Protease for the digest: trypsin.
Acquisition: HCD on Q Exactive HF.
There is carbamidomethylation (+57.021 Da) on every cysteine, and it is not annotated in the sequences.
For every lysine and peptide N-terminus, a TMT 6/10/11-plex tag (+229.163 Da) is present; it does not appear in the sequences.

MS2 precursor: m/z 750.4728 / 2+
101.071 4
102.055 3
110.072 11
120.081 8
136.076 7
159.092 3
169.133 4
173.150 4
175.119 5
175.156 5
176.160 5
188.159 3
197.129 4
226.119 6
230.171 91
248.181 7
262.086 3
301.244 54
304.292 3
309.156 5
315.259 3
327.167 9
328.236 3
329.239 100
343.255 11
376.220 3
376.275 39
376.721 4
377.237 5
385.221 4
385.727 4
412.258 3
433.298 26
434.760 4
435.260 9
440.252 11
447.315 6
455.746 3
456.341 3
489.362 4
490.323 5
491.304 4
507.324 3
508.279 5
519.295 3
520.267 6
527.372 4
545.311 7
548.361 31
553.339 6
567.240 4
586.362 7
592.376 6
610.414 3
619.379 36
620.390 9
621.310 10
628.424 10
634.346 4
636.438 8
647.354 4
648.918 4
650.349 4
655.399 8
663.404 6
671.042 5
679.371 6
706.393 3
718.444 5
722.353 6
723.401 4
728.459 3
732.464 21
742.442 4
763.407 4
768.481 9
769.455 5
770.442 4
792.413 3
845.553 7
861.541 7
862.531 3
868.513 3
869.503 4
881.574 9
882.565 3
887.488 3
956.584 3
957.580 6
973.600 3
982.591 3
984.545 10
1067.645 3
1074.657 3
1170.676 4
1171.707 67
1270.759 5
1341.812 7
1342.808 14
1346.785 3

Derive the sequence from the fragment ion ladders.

Precursor m/z 750.4728 at 2+ works out to 1498.931 Da neutral mass.

y series | from C-terminus | start H2O + H+ (19.018):
y1 376.275: +357.257 = K(+229.16)
y2 433.298: +57.023 = G
y3 619.379: +186.081 = W
y4 732.464: +113.085 = L/I
y5 845.553: +113.089 = L/I
y6 973.600: +128.047 = Q
y7 1074.657: +101.057 = T
y8 1171.707: +97.050 = P
Gap from the last y ion to MH+: 328.23 = V with the terminal +229.16

The b series is read from the N-terminus and starts from a proton (1.007):
b1 329.239: +328.232 = V with the terminal +229.16
b(n) 655.399: +326.160 = a stretch of undetermined residues
b(n) 768.481: +113.082 = L/I
b(n) 881.574: +113.093 = L/I
b(n) 1067.645: +186.071 = W
Delta (MH+ - H2O - last b): 414.28 = a gap, perhaps G + K(+229.16)

The peptide VPTQIIWGK is the match, with a theoretical mass of 1498.928 Da. These steps cannot tell L from I.

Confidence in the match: almost certain
Assigned peaks: 376.275 y_1 | 433.298 y_2 | 619.379 y_3 | 732.464 y_4 | 845.553 y_5 | 973.600 y_6 | 1074.657 y_7 | 1171.707 y_8 | 586.362 y_8²⁺ | 329.239 b_1 | 655.399 b_4 | 768.481 b_5 | 881.574 b_6 | 1067.645 b_7 | 956.584 y_6-NH3 | 301.244 a_1 | 309.156 int PTQ-H2O | 327.167 int PTQ | 440.252 int PTQI | 553.339 int PTQII | 101.071 imm. Q | 159.092 imm. W | 230.171 cleaved tag